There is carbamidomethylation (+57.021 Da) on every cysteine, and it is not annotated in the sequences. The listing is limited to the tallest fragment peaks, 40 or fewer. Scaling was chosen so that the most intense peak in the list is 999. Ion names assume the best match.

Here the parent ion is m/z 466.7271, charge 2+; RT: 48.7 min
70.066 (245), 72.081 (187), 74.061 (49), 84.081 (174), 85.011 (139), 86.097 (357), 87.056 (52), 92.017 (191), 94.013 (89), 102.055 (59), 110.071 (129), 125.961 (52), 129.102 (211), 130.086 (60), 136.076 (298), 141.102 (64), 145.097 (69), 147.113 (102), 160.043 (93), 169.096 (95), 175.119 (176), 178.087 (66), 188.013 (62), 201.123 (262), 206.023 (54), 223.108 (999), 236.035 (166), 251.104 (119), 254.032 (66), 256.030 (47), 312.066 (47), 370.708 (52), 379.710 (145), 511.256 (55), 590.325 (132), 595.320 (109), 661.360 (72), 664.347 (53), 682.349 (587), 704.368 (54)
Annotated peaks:
mz,ion
175.119,y1 +R
595.320,y5
682.349,y6 +S
251.104,b2 +SY
664.347,y6-H2O
223.108,a2
201.123,SL internal
86.097,Imm-L/I
136.076,Imm-Y
Best candidate: SYSGSLYR
Assignment confidence: fairly confident, 90%
PTMs: none
Formula: C41H61N11O14
Calculated monoisotopic mass: 931.4399 Da
Precursor error: -0.3 ppm
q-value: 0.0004
Neutral mass: 931.440 Da
Order not shown by the fragments: S1-Y2, G4-Y7

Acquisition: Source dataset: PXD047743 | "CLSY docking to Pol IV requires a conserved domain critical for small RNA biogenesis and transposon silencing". Species: Arabidopsis thaliana. Conditions of this sample: material: flowers, immunoprecipitated. Protease: trypsin. What were the spectra measured on? Q Exactive.